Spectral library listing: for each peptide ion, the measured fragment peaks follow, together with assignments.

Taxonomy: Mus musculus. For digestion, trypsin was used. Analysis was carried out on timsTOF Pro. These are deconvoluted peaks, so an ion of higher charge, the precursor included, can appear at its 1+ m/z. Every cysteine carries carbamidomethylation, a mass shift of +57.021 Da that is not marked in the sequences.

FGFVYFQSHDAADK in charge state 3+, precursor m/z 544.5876
276.134 [5] int FQ
304.166 [4] int GFV
307.213 [4]
324.657 [4]
340.123 [7] int SHD
352.158 [13]
368.177 [8]
404.216 [8] y4
414.237 [4]
422.207 [5]
451.232 [8] b4
462.247 [5]
467.225 [10] int GFVY
468.186 [4] int QSHD
482.207 [4]
501.241 [5]
517.601 [4]
519.241 [10] y5
528.256 [4]
528.938 [4]
532.252 [11]
558.310 [5]
589.278 [4]
610.296 [5]
614.294 [6] b5
623.272 [5]
624.304 [5]
632.296 [6]
638.283 [4] y6-H2O
645.336 [4]
656.299 [16] y6
673.781 [5]
677.373 [6]
708.827 [4]
714.342 [4]
714.831 [10]
734.832 [4]
739.392 [13]
742.841 [23] y13^2
743.330 [57] y7
760.380 [6]
808.395 [5]
826.425 [4]
854.360 [12] y8-NH3
855.382 [4]
871.376 [7]
871.389 [18] y8
876.424 [9]
876.447 [8]
1000.441 [4] y9-H2O
1018.462 [46] y9
1181.520 [100] y10
1243.604 [11]
1261.618 [18]
1280.588 [38] y11
1357.625 [4]
1444.717 [9]
1461.736 [26]
1502.699 [8]
1520.730 [5]
1629.747 [40]
1631.828 [13]
1635.286 [4]
2899.131 [5]
Probability correct: 0.99

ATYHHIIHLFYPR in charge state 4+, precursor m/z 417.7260
237.122 [5]
251.150 [9] int HI
255.142 [9] y2-NH3
272.170 [11] y2
274.126 [7]
279.145 [4]
284.102 [4]
296.150 [9]
301.127 [5] int YH
324.144 [11]
329.194 [4]
346.221 [7]
364.234 [7] int HII
388.208 [8] int HHI
400.235 [5]
402.178 [12] int TYH
421.197 [12]
431.207 [5]
435.235 [19] y3
438.187 [6] int YHH
440.263 [7]
457.287 [25]
483.270 [6]
501.288 [7]
511.242 [4]
511.298 [7] int IHLF
528.324 [22]
539.237 [13] int TYHH
542.273 [4]
551.273 [5] int YHHI
568.266 [36]
576.277 [4]
582.304 [100] y4
587.375 [5]
614.379 [5]
626.334 [6]
629.299 [6]
638.349 [6]
643.352 [31]
652.319 [13]
664.358 [9]
666.868 [6] y10^2
687.310 [5]
695.387 [64] y5
722.373 [15]
723.355 [12] b6
740.370 [11]
747.390 [4] b12^2
757.395 [44]
765.402 [12]
768.363 [4]
815.439 [4]
821.447 [7]
832.445 [44] y6
839.443 [5]
856.462 [19]
863.415 [4]
866.444 [7]
945.529 [21] y7
1058.612 [14] y8
1079.527 [6]
1195.670 [23] y9
1596.839 [5] y12
1668.801 [5]
Probability correct: 0.99

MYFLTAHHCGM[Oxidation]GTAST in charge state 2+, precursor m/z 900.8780
279.133 [2]
413.152 [2]
442.183 [5] b3
445.201 [2]
525.215 [2]
528.728 [1]
543.672 [2]
545.200 [1]
546.289 [2]
555.531 [2]
590.311 [2]
593.275 [1]
615.258 [2]
637.803 [1]
643.170 [2]
656.324 [2] b5
716.822 [2]
725.859 [1]
727.368 [3]
744.802 [2]
749.319 [2]
765.831 [2]
767.836 [2]
772.371 [2]
774.307 [2]
790.368 [2]
799.425 [3]
824.844 [2]
827.348 [4]
831.404 [1]
836.360 [2]
848.408 [2]
864.410 [2] b7
869.913 [2]
873.862 [1]
903.870 [2]
937.344 [2] y9
1011.528 [3]
1074.407 [2] y10
1081.426 [2]
1148.476 [2]
1339.621 [1]
1359.579 [2] y13
1363.672 [3]
1365.549 [6] b11
1369.501 [3]
1476.575 [3]
1501.585 [3]
1505.614 [10] b13-H2O
1520.604 [5]
1523.619 [6] b13
1566.660 [4] a14
1577.643 [4]
1594.654 [9] b14
1663.683 [9] b15-H2O
1669.704 [2] y15
1681.682 [5] b15
1736.762 [12]
1764.737 [2]
1782.736 [7]
1782.868 [11]
1800.748 [100] parent
1800.894 [36]
1803.880 [6]
Probability correct: 0.98